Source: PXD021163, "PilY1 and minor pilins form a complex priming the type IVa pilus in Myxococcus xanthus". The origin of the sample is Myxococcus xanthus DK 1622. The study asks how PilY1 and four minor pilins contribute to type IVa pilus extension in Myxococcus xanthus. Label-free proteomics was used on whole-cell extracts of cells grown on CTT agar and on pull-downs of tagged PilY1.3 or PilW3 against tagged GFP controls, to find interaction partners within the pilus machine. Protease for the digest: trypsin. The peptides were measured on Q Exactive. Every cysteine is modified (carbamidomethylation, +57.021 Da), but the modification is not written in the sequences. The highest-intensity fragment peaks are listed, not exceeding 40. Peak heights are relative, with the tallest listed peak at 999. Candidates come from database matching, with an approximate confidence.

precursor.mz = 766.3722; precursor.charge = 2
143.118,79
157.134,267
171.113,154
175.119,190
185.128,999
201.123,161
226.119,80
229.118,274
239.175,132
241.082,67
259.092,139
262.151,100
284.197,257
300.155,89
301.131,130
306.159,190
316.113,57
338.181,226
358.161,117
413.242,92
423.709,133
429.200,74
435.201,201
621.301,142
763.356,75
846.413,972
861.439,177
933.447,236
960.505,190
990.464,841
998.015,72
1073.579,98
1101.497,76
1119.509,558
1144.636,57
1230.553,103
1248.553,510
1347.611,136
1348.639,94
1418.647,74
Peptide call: IAVEEGSPQSVEMR
Certainty: 99%
Molecular formula: C63H106N18O24S
Precursor error: -3.2 ppm
Bond coverage: 11 of 13
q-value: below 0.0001
Protein: Glycerol-3-phosphate acyltransferase (MXAN_3288, Q1D786)
Position in protein: 591-604
Precursor neutral mass: 1530.730 Da
Residues the ladder does not order: P8-Q9, S10-V11
Annotation: y1+ = 175.119, y2+ = 306.159, y3+ = 435.201, y5+ = 621.301, y7+ = 846.413, y7++ = 423.709, y8+ = 933.447, y9+ = 990.464, y10+ = 1119.509, y11+ = 1248.553, y12+ = 1347.611, y13+ = 1418.647, b2+ = 185.128, b3+ = 284.197, b4+ = 413.242, y10-H2O+ = 1101.497, y11-H2O+ = 1230.553, a2+ = 157.134, int. AV-CO = 143.118, int. AV = 171.113, int. VE-CO = 201.123, int. PQ = 226.119, int. VE = 229.118, int. EE-H2O = 241.082, int. EE = 259.092, int. AVE = 300.155, int. EEG = 316.113, int. VEE = 358.161, int. AVEE = 429.200